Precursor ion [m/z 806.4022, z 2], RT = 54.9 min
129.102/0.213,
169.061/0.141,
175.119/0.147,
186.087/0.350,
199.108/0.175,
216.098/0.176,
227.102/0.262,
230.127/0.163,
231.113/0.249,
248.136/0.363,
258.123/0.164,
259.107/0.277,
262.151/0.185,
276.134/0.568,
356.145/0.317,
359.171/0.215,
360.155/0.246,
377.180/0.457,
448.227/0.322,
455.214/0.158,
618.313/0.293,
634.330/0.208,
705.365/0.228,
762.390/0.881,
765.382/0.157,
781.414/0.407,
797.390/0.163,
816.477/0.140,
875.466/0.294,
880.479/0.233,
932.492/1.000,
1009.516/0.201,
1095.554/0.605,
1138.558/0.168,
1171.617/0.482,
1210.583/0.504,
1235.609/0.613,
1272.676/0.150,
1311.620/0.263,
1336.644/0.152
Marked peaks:
129.10,y_1-H2O
248.14,a_2
258.12,b_2-H2O
259.11,b_2-NH3
276.13,b_2
356.15,internal-PEE
359.17,b_3-H2O
360.16,b_3-NH3
377.18,b_3
455.21,internal-PEEV
618.31,y_11^2+
781.41,y_7
797.39,parent-H2O^2+
816.48,y_8-CH4SO
880.48,y_8
1009.52,y_9
1138.56,y_10
1171.62,y_11-CH4SO
1235.61,y_11
1336.64,y_12
ID: QFTPEEVSSM[Oxidation]VLTK (fairly confident)
Mods: oxidation on M10 | Mass error: +2.3 ppm | Share of listed intensity explained: 47% | Protein: Endoplasmic reticulum chaperone BIP (ASPBRDRAFT_54786, A0A1L9UND1) | Precursor neutral mass: 1610.790 Da | Order taken from the database: Q1-F2, S8-K14
Probably co-isolated: ANNTDYGLGASVWSR, 2+, precursor 805.88. Ions: y_1 175.12, b_2 186.09, y_2 262.15, y_3 448.23, y_5 634.33, y_6 705.37, y_7 762.39, y_8 875.47, y_9 932.49, y_10 1095.55, y_11 1210.58, y_12 1311.62

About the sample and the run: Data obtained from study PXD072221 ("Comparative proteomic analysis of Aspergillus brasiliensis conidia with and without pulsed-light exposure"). The sample material stems from Aspergillus brasiliensis CBS 101740. Shotgun proteomics compared Aspergillus brasiliensis conidia exposed to a high-fluence pulsed-light treatment (xenon lamp) with untreated conidia, to assess molecular alterations such as oxidative damage. Four biological replicates per condition, label-free. Sample details: strain: CBS 101740; material: conidia; treatment: pulsed light; dose: 1.24 J/cm2. Proteins were subjected to digestion with trypsin. Mass spectrometer used: Q Exactive HF.